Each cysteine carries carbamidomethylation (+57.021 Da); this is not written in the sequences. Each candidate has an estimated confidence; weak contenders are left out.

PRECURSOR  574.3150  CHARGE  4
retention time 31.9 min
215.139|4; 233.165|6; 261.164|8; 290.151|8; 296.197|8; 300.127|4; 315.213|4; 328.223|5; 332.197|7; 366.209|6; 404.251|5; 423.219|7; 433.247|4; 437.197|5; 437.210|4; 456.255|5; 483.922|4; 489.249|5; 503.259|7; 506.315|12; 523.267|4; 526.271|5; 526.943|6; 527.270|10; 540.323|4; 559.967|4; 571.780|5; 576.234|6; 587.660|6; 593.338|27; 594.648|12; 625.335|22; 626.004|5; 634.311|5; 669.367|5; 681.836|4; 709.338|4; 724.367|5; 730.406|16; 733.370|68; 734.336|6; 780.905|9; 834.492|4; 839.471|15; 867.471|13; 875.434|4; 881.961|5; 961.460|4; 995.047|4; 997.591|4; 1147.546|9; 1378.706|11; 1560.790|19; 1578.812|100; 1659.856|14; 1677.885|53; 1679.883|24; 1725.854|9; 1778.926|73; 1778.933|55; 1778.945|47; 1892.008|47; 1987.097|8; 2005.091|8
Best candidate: AAFLLTVLSERPEHHSLAFR
Reliability: 0.99
Theoretical neutral mass: 2293.2331 Da | Precursor mass error: -1.0 ppm | Backbone bonds with an ion: 12 of 19 | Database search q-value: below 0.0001 | Protein match: Zinc finger SWIM domain-containing protein 8 (Zswim8, Q3UHH1) | Protein's organism: Mus musculus | Residues whose order the peaks leave open: A1-F3, R11-E13, L17-R20
Interpreted peaks: 215.139 internal-LT, 290.151 b3, 328.223 internal-LLT, 332.197 internal-AFL, 489.249 y12(3+), 506.315 y4, 526.943 y13(3+), 559.967 y14(3+), 593.338 y5, 625.335 y10(2+), 724.367 y12-18(2+), 730.406 y6, 733.370 y12(2+), 780.905 y13-18(2+), 867.471 y7, 1378.706 y11, 1560.790 y13-18, 1578.812 y13, 1659.856 y14-18, 1677.885 y14, 1778.933 y15, 1892.008 y16, 1987.097 y17-18, 2005.091 y17

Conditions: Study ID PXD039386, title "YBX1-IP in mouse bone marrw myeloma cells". Organism of origin: Mus musculus. Conditions of this sample: material: bone marrow myeloma cells; treatment: immunoprecipitation with anti-YBX1 antibody; extract: YBX1 immunoprecipitate, in-gel trypsin digest. Protease used: trypsin. Setup: Q Exactive HF, CID.